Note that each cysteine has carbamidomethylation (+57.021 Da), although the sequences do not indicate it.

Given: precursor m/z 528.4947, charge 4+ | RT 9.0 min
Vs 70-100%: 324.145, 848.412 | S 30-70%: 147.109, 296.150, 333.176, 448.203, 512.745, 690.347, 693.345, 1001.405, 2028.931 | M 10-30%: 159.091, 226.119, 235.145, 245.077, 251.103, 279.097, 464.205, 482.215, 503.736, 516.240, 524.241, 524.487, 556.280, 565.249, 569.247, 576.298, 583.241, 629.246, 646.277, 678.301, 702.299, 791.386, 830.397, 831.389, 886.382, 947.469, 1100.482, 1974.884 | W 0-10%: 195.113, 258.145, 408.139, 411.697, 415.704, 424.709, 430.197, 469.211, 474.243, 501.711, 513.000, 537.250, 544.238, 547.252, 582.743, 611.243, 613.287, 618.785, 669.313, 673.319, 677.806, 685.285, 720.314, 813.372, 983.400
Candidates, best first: {"HWGTM[+15.9949]KEDYVGTNKDGEK": 0.99}
Mods: oxidation on M5 | Calculated monoisotopic mass: 2109.9426 Da | Precursor error: +3.4 ppm | Explained intensity: 71% | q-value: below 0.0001
Peak annotations:
159.09	W immonium
245.08	internal ED
251.10	internal DY-CO
258.15	y2-H2O
279.10	internal DY
296.15	a2
324.15	b2
333.18	y3
408.14	internal EDY
415.70	y8-H2O++
424.71	y8++
430.20	y4-H2O
448.20	y4
464.21	b4-H2O
474.24	y9++
482.22	b4
524.24	p-NH3++++
524.49	p-NH3++++ M+1
547.25	y10-NH3++
565.25	b5-CH4SO
576.30	y5
582.74	b9++
611.24	b5-H2O
613.29	y11++
629.25	b5
673.32	y6-NH3
677.81	y12++
690.35	y6
693.35	b6-CH4SO
702.30	b12-H2O++
791.39	y7
830.40	y8-H2O
831.39	y8-NH3
848.41	y8
886.38	b7
947.47	y9
983.40	b8-H2O
1001.41	b8
1100.48	b9-CH4SO

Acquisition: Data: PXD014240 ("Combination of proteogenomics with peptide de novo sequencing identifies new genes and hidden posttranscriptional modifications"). Sample origin: Sordaria macrospora. Proteins were cut into peptides with trypsin.